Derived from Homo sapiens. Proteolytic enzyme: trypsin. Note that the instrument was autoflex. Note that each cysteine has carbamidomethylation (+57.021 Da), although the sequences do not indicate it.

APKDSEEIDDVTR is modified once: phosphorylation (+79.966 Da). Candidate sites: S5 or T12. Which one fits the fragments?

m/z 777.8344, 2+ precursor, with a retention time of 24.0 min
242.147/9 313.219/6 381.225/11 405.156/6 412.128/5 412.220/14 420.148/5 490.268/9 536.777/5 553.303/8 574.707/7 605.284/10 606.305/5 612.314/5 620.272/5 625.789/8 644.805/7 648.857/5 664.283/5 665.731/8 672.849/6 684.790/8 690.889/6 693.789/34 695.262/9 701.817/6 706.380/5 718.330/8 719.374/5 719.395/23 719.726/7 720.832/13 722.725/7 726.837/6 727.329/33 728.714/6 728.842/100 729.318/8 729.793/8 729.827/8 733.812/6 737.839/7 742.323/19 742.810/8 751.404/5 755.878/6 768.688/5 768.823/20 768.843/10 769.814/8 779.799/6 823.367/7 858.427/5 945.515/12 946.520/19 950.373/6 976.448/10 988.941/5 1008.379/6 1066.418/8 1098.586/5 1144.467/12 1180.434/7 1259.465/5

S5 carries the modification: APKDS[+79.9663]EEIDDVTR. Judged by y4+ at 490.268, y5+ at 605.284 and y8+ at 976.448, the fit is to S5 and not to T12.

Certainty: near certain
Ions assigned: 412.220: b4+, 490.268: y4+, 605.284: y5+, 644.805: y11-H3PO4++, 684.790: y11-H2O++, 693.789: y11++, 728.842: precursor-H3PO4++, 733.812: y12-NH3++, 742.323: y12++, 768.823: precursor-H2O++, 950.373: b8+, 976.448: y8+, 1180.434: b10+